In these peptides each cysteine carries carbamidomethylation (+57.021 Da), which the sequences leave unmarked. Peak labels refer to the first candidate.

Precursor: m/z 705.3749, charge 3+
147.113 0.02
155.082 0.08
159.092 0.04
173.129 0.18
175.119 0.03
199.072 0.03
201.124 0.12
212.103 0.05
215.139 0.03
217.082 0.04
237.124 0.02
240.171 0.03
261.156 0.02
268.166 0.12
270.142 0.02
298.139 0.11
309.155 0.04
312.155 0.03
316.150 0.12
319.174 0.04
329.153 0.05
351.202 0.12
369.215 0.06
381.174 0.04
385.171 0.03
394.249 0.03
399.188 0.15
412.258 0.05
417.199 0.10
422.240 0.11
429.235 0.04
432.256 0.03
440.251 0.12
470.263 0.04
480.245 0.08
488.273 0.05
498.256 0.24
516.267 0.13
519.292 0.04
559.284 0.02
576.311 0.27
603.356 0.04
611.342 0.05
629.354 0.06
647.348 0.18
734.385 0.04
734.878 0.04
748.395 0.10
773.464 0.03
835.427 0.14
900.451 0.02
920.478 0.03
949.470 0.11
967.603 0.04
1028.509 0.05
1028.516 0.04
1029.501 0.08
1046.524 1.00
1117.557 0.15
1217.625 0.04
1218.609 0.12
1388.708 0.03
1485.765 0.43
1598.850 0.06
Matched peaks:
175.119  y1+ +R
319.174  y3+ +SG
432.256  y4+ +I
519.292  y5+ +S
576.311  y6+ +G
647.348  y7+ +A
748.395  y8+ +T
835.427  y9+ +S
949.470  y10+ +N
1046.524  y11+ +P
1117.557  y12+ +A
559.284  y12++
1218.609  y13+ +T
1388.708  y15+ +GL
1485.765  y16+ +P
1598.850  y17+ +I
201.124  b2+ +SL
316.150  b3+ +D
417.199  b4+ +T
516.267  b5+ +V
629.354  b6+ +I
1028.509  y11-H2O+
1029.501  y11-NH3+
734.385  y16-H2O++
734.878  y16-NH3++
298.139  b3-H2O+
399.188  b4-H2O+
498.256  b5-H2O+
611.342  b6-H2O+
173.129  a2+
488.273  a5+
155.082  PG internal
199.072  DT-H2O internal
212.103  PN internal
215.139  LT internal
217.082  DT internal
268.166  IPG internal
369.215  PGLT internal
429.235  LDTV internal
440.251  PGLTA internal
Sequences that fit:
1) SLDTVIPGLTAPNSTAGSISGR [firm]
Modifications: none
Formula: C89H152N26O33
Calculated mass: 2113.1015 Da
Precursor mass error: +0.6 ppm
Matched intensity: 83%
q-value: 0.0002
Taxon: Sordaria macrospora
Observed mass: 2113.103 Da
Stretches of unproven order: S1-L2, G8-L9, S20-G21

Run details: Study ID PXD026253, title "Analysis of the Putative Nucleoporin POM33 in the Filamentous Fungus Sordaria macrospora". Taxon: Sordaria macrospora. Experimental condition: material: mycelium; medium: biomalt maize medium (BMM), liquid; time: 3 days growth; extract: anti-TagRFP-T pulldown, in-gel tryptic digest. Digestion was done with trypsin. Tandem mass spectra were obtained on Q Exactive HF. Fragment m/z values are singly charged equivalents where a charge could be assigned, and as recorded otherwise.